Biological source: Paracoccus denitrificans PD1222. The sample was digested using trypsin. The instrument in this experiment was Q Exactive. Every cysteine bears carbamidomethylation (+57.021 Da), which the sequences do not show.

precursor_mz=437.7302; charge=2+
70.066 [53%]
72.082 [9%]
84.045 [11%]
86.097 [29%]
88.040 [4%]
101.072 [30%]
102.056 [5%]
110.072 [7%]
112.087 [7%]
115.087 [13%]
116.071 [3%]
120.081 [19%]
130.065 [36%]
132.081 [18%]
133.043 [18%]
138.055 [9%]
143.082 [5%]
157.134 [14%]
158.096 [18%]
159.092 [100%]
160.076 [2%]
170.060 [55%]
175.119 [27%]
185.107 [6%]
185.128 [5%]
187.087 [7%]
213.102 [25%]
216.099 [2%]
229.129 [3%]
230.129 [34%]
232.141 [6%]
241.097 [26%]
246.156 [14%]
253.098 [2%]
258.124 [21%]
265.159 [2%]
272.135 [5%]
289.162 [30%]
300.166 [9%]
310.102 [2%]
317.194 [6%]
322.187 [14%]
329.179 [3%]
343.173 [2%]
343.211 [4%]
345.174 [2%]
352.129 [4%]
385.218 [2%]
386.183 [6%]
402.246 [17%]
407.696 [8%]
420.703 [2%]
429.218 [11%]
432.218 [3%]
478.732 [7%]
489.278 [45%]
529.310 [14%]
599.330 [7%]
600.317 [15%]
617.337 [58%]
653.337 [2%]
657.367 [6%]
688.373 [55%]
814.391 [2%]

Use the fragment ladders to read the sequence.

The neutral mass is 873.446 Da for the 2+ precursor at m/z 437.7302.

The y ions, taken from the C-terminus, build up from water plus a proton (19.018):
y1 175.119: +156.101 = R
y2 232.141: +57.022 = G
y3 289.162: +57.021 = G
y4 402.246: +113.084 = L/I
y5 489.278: +87.032 = S
y6 617.337: +128.059 = Q
y7 688.373: +71.036 = A
End of the y ladder to MH+: 186.08 = W

b ladder, read from the N-terminal end, beginning with a proton (1.007):
b2 258.124: +257.117 = perhaps A + W, or E + Q (order unknown)
b3 386.183: +128.059 = Q

Record: peptide WAQSLGGR, matched; mass 873.446 Da, calculated. The ladders do not distinguish L from I.

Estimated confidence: very high, 99%
Interpreted peaks: 84.045 [imm. Q-NH3]; 86.097 [imm. L/I]; 101.072 [imm. Q]; 112.087 [imm. R-NH3]; 159.092 [imm. W]; 175.119 [y(1)]; 216.099 [int(QS)]; 230.129 [a(2)]; 232.141 [y(2)]; 258.124 [b(2)]; 272.135 [y(3)-NH3]; 289.162 [y(3)]; 300.166 [y(6)-H2O^2]; 385.218 [y(4)-NH3]; 386.183 [b(3)]; 402.246 [y(4)]; 429.218 [prec-NH3^2]; 489.278 [y(5)]; 599.330 [y(6)-H2O]; 600.317 [y(6)-NH3]; 617.337 [y(6)]; 688.373 [y(7)]